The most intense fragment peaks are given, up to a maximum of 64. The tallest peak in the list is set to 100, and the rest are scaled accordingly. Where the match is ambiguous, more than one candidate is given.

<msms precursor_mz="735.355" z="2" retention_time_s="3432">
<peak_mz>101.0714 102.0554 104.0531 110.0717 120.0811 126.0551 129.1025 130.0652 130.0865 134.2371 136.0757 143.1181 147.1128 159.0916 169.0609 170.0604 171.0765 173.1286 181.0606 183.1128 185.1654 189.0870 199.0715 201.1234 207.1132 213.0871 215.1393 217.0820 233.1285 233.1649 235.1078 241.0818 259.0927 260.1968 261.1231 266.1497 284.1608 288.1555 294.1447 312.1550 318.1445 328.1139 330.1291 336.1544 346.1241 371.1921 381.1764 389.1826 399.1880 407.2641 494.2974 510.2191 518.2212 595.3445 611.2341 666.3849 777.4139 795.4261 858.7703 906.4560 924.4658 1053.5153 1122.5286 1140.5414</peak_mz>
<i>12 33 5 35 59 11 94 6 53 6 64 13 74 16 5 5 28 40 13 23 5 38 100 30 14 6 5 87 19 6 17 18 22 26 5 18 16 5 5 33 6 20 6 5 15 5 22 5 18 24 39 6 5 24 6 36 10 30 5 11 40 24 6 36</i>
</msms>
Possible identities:
1. ESLSEEEATSFIK - near certain
Modified residues: none; Matched intensity: 76%; Bond coverage: 11 of 12; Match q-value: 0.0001; Observed mass: 1468.695 Da
Peak labels:
102.06  a1
120.08  Imm-F
129.10  y1-H2O
130.09  y1-NH3
147.11  y1
173.13  SL-CO internal
183.11  SL-H2O internal
189.09  a2
199.07  b2-H2O
201.12  SL internal
207.11  SF-CO internal
217.08  b2
235.11  SF internal
241.08  EE-H2O internal
259.09  EE internal
260.20  y2
288.16  SLS internal
312.16  b3-H2O
318.14  TSF-H2O internal
328.11  SEE-H2O internal
330.13  EEA internal
336.15  TSF internal
346.12  SEE internal
399.19  b4-H2O
407.26  y3
494.30  y4
595.34  y5
666.38  y6
777.41  y7-H2O
795.43  y7
906.46  y8-H2O
924.47  y8
1053.52  y9
1122.53  y10-H2O
1140.54  y10

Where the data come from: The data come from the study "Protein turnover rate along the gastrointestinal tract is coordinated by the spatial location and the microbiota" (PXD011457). Sample organism: Mus musculus. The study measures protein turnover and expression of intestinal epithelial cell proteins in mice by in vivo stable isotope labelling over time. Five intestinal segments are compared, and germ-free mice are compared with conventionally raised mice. Sample details: fraction: SAX fraction pH 3. The proteins were cleaved with trypsin. Frag. method: HCD.